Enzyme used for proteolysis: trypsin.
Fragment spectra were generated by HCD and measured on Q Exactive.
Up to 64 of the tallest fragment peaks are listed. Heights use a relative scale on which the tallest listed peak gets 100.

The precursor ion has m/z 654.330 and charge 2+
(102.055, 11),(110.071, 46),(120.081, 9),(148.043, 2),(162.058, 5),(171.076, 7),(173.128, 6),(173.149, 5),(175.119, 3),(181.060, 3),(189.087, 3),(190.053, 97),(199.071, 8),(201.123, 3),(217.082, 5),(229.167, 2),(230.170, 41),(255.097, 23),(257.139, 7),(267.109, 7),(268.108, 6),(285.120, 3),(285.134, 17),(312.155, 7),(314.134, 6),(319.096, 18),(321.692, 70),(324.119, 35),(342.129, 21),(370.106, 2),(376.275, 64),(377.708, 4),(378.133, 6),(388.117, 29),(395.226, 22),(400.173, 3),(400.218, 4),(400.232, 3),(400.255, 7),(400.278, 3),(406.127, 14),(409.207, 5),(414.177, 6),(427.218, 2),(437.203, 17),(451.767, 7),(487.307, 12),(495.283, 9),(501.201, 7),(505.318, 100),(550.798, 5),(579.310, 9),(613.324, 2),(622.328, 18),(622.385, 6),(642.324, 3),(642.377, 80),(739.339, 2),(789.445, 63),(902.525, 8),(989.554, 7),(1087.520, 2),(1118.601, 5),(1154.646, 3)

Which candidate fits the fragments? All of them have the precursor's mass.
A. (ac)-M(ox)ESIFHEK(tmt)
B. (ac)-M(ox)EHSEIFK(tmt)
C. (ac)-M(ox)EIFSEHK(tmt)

Option A. b and y ions that find a matching peak: 13 for A, 6 for B and 7 for C.

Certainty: almost certain
Fragment annotation:
imm E: 102.055
imm H: 110.071
imm F: 120.081
a1: 162.058
int. SI-CO: 173.128
int. ES-CO: 189.087
b1: 190.053
int. ES-H2O: 199.071
int. SI: 201.123
int. ES: 217.082
whole tag: 230.170
b2-CH4SO: 255.097
int. FH-CO: 257.139
int. HE: 267.109
int. FH: 285.134
b2: 319.096
b3-CH4SO: 342.129
y1: 376.275
a3: 378.133
b3-H2O: 388.117
y4++: 395.226
b3: 406.127
int. FHE: 414.177
y5++: 451.767
y2-H2O: 487.307
y6++: 495.283
b4-H2O: 501.201
y2: 505.318
y7-H2O++: 550.798
precursor-CH4SO++: 622.328
y3: 642.377
b6-CH4SO: 739.339
y4: 789.445
y5: 902.525
y6: 989.554
y7: 1118.601